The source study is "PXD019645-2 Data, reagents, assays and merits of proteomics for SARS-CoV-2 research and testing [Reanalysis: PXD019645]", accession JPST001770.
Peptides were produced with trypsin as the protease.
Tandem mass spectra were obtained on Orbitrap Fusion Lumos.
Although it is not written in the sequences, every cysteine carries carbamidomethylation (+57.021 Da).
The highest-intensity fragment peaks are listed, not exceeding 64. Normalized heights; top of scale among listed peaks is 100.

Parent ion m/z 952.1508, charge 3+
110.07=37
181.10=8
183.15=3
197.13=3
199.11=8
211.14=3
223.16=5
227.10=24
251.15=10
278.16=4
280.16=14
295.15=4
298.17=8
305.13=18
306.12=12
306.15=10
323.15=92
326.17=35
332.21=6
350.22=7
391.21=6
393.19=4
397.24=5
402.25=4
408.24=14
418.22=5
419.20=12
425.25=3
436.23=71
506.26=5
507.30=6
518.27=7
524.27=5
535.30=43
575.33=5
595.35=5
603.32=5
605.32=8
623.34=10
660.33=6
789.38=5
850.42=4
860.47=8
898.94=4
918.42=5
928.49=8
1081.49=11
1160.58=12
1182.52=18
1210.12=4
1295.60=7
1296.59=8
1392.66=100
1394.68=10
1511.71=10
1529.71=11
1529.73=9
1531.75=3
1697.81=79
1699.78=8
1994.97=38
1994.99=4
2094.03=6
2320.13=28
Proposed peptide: ANHLVPEVPTVPAHPLTYEEEEVAGR (0.98)
PTMs: none
Error: +0.3 ppm
Matched intensity: 86%
Bond coverage: 16 of 25
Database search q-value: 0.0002
Residues the ladder does not order: A1-H3, P6-E7, P9-T10, P12-A13, V23-R26
Fragment annotation: 110.07 H immonium, 181.10 internal-PT-H2O, 183.15 internal-PL-CO, 197.13 internal-VP, 199.11 internal-PT, 211.14 internal-PL, 223.16 internal-HL-CO, 227.10 internal-PE, 251.15 internal-HL, 280.16 internal-VPT-H2O, 295.15 a3, 298.17 internal-VPT, 305.13 b3-H2O, 306.12 b3-NH3, 306.15 internal-PAH, 323.15 b3, 326.17 internal-VPE, 350.22 internal-HLV, 397.24 internal-VPTV, 402.25 y4, 408.24 a4, 418.22 b4-H2O, 419.20 b4-NH3, 436.23 b4, 507.30 a5, 518.27 b5-NH3, 524.27 internal-PEVPT, 535.30 b5, 603.32 internal-PTVPAH, 623.34 internal-PEVPTV, 660.33 y6, 789.38 y7, 860.47 b8, 898.94 y16(2+), 918.42 y8, 1081.49 y9, 1160.58 y21(2+), 1182.52 y10, 1210.12 y22(2+), 1295.60 y11, 1392.66 y12, 1511.71 y13-H2O, 1529.73 y13, 1697.81 y15, 1994.99 y18, 2094.03 y19, 2320.13 y21